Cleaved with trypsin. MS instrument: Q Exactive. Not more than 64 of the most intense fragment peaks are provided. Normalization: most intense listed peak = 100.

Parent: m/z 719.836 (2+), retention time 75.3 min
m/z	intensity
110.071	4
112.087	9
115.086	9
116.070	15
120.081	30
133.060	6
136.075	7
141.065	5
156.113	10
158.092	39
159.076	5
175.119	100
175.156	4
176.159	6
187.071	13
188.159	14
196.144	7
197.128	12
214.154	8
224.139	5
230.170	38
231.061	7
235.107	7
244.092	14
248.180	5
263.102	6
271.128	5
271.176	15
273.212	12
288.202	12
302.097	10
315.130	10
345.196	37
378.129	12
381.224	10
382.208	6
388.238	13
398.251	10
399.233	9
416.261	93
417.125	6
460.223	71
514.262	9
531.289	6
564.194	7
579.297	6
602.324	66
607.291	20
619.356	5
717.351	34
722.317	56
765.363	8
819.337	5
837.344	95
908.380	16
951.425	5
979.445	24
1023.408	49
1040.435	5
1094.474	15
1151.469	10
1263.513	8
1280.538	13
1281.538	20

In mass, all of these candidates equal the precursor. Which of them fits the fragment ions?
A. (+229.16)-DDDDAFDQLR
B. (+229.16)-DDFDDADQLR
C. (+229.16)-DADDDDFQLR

B fits best. How many b and y ions does each candidate match? 11 for A, 16 for B and 7 for C.

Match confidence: 99%
Peaks accounted for: 112.087 = imm(R-NH3), 120.081 = imm(F), 158.092 = y1-NH3, 159.076 = DA-CO internal, 175.119 = y1, 187.071 = DA internal, 230.170 = whole tag, 231.061 = DD internal, 235.107 = DF-CO internal, 244.092 = DQ internal, 263.102 = DF internal, 271.176 = y2-NH3, 288.202 = y2, 302.097 = DDA internal, 315.130 = ADQ internal, 345.196 = b1, 378.129 = DFD internal, 398.251 = y3-H2O, 399.233 = y3-NH3, 416.261 = y3, 417.125 = DDAD internal, 460.223 = b2, 514.262 = y4-NH3, 531.289 = y4, 579.297 = a3, 602.324 = y5, 607.291 = b3, 717.351 = y6, 722.317 = b4, 819.337 = b5-H2O, 837.344 = b5, 908.380 = b6, 979.445 = y8, 1023.408 = b7, 1094.474 = y9, 1151.469 = b8